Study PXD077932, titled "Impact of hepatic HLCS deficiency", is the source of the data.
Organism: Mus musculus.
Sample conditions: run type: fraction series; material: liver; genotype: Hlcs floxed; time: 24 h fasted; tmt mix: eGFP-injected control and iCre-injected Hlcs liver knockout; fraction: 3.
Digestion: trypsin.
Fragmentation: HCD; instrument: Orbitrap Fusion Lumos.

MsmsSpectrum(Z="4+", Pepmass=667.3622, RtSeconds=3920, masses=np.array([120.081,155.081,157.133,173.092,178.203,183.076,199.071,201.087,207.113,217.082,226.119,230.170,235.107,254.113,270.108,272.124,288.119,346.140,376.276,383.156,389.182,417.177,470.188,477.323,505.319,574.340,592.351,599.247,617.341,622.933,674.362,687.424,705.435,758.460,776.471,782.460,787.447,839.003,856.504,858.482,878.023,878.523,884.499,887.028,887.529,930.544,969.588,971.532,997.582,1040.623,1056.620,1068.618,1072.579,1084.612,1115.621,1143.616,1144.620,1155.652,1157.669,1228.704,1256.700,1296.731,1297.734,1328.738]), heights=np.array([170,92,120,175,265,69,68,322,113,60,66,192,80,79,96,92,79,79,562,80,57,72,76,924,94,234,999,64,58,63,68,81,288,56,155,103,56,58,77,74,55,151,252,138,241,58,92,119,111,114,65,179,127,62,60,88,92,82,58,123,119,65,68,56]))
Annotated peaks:
120.081: immonium F
173.092: a2
183.076: b2-H2O
199.071: internal-ES-H2O
201.087: b2
207.113: internal-SF-CO
217.082: internal-ES
230.170: intact tag
235.107: internal-SF
254.113: b3-H2O
270.108: internal-AES-H2O
272.124: b3
288.119: internal-AES
376.276: y1
383.156: b4-H2O
470.188: b5-H2O
477.323: y2
574.340: y3-H2O
592.351: y3
617.341: y21++++
687.424: y4-H2O
705.435: y4
758.460: y5-H2O
776.471: y5
878.023: y14-H2O++
887.028: y14++
887.529: y14++ M+1
930.544: y15++
Proposed peptides:
- EAAESFATSPLSYRPVAIALDTK[TMT6plex] [90%]
Mods: a TMT 6/10/11-plex tag on K23; Chemical formula: C117[13C]4H193N28[15N]O38; Calculated mass: 2665.4166 Da; Share of listed intensity explained: 62%; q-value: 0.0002; Taxon: Mus musculus; Precursor neutral mass: 2665.420 Da; Residues whose order the peaks leave open: E1-A2, E4-T8, P10-I18